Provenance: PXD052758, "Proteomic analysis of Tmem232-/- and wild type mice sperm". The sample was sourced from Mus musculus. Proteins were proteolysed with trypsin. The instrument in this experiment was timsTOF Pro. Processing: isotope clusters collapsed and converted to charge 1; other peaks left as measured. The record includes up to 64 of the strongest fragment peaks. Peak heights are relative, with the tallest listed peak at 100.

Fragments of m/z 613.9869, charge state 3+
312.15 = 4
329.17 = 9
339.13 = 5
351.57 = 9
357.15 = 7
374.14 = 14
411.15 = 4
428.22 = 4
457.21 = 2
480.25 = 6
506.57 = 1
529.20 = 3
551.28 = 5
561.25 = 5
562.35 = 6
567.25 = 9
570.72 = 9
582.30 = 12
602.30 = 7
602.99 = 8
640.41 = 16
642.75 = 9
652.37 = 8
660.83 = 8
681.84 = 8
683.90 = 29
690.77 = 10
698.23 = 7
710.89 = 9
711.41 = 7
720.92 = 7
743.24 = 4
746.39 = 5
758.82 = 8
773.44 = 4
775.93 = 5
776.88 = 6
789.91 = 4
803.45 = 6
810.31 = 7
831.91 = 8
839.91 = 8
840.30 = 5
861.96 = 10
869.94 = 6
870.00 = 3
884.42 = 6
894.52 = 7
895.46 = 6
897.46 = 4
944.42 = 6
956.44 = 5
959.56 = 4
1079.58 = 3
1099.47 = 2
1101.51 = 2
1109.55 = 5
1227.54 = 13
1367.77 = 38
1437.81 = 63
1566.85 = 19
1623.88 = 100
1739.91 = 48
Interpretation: TDGEAQDIVRDPAIALR
How sure: 0.65
Could also be: TDGEAQDIVRDPALALR (confidence 0.30)
The I/L forms fit the peaks equally well.
Explained peaks (first sequence):
ion	m/z
y15	1623.88
y13	1437.81
y12++	683.90
y14	1566.85
y6	640.41
y13-NH3++	710.89
y8-NH3	894.52
y16++	869.94
y15-H2O++	803.45
b15++	776.88
y10++	562.35